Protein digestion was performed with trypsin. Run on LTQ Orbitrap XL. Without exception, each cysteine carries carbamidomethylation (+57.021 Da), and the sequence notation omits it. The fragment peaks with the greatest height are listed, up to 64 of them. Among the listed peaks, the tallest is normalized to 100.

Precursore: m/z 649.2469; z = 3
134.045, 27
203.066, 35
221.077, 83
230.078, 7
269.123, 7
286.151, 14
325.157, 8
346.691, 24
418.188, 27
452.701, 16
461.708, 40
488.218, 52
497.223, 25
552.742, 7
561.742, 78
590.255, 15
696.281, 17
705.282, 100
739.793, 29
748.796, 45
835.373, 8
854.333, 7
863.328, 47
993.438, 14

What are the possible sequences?
ERPEHADSAEGDDSNDSD 99%

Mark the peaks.
134.045 y1; 221.077 y2; 286.151 b2; 325.157 b5(2+); 835.373 b7; 418.188 b7(2+); 461.708 b8(2+); 993.438 b9; 497.223 b9(2+); 561.742 b10(2+); 590.255 b11(2+); 705.282 b13(2+); 748.796 b14(2+); 863.328 b16(2+); 203.066 y2-H2O; 269.123 b2-NH3; 452.701 b8-H2O(2+); 488.218 b9-H2O(2+); 552.742 b10-H2O(2+); 696.281 b13-H2O(2+); 739.793 b14-H2O(2+); 854.333 b16-H2O(2+); 230.078 int ND